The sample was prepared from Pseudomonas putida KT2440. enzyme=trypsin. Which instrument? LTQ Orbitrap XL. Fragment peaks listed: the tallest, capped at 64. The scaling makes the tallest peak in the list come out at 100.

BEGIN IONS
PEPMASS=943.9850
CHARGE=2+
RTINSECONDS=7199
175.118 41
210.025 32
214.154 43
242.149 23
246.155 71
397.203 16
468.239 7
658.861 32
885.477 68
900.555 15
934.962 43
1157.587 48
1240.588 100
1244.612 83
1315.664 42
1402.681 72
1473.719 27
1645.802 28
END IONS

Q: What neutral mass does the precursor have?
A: The calculation (m/z − 1.00728) × 2 returns 1885.955 Da.

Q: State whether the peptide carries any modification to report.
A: None to report.

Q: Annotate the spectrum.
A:
y1 +R: 175.118
y2 +A: 246.155
y8: 885.477
y11 +GNT: 1157.587
y12 +S: 1244.612
y13 +A: 1315.664
y14 +S: 1402.681
y15 +A: 1473.719
y17 +TA: 1645.802
b2 +QI: 242.149
b4-17: 397.203
b5-17: 468.239
a2: 214.154
parent-18(2+): 934.962

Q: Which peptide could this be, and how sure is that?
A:
  QITAASASGNTPNSLLDAR (0.99)

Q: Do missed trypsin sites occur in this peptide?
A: It has none.

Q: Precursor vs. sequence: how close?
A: By calculation the m/z is 943.9820, which means an error of +3.2 ppm.